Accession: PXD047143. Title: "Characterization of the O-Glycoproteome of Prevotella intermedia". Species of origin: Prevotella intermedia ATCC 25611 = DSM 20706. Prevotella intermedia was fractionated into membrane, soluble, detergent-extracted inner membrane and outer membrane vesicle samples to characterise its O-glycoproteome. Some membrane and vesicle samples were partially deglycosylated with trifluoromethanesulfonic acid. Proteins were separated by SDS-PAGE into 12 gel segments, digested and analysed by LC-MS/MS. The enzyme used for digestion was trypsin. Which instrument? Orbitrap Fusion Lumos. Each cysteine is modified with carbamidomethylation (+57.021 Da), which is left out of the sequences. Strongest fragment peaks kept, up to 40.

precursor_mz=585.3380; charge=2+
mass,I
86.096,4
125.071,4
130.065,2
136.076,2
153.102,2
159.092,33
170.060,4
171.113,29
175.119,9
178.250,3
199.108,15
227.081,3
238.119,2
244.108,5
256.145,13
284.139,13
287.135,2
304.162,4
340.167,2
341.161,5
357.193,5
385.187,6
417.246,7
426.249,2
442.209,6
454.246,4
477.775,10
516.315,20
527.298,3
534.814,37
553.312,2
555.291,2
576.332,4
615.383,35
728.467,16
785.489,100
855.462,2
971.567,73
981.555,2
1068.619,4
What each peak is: y7 (785.489), y8 (971.567), y9++ (534.814), y5 (615.383), imm W (159.092), a2 (171.113), y4 (516.315), y6 (728.467), b2 (199.108), int(PW-CO) (256.145), int(PW) (284.139), y8-NH3++ (477.775), y1 (175.119), y3 (417.246), b4 (442.209), b3 (385.187), int(WG) (244.108), int(PWG) (341.161), a3 (357.193), precursor-H2O++ (576.332), y9 (1068.619), y2 (304.162), int(PWGL) (454.246), imm L/I (86.096), a5 (527.298), y2-NH3 (287.135), b5 (555.291), int(PWGLV) (553.312)
Best hit: TPWGLVVLER
Assignment confidence: almost certain
PTMs: none | Share of listed intensity explained: 94% | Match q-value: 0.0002 | Neutral mass: 1168.661 Da | Stretches of unproven order: none